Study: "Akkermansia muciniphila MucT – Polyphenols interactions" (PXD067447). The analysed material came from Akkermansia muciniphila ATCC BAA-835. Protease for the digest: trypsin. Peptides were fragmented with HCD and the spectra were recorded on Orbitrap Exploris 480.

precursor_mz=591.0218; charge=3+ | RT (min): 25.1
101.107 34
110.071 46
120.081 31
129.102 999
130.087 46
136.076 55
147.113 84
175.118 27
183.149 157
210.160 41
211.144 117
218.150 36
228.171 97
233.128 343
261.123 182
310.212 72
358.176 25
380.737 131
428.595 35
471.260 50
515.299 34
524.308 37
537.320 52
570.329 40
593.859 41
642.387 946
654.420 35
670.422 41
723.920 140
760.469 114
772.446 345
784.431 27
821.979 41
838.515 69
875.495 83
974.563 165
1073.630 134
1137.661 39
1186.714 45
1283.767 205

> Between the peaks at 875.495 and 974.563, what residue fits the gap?
A gap of 99.068 fits valine (V), residue mass 99.068.

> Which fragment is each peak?
147.113 is y1 | 218.150 is y2 | 760.469 is y7 | 380.737 is y7++ | 875.495 is y8 | 974.563 is y9 | 1073.630 is y10 | 537.320 is y10++ | 1186.714 is y11 | 593.859 is y11++ | 1283.767 is y12 | 642.387 is y12++ | 723.920 is y13++ | 772.446 is y14++ | 515.299 is y14+++ | 821.979 is y15++ | 228.171 is b2 | 129.102 is y1-H2O | 130.087 is y1-NH3 | 210.160 is b2-H2O | 211.144 is b2-NH3 | 471.260 is b4-NH3 | 101.107 is a1 | 233.128 is PY-CO internal | 261.123 is PY internal | 310.212 is PLV internal | 358.176 is PYP internal | 524.308 is PLVVD internal | 570.329 is PYPLV internal | 136.076 is Y immonium

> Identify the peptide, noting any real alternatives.
KVPYPLVVDTRITAAK
Confidence in the match: 99%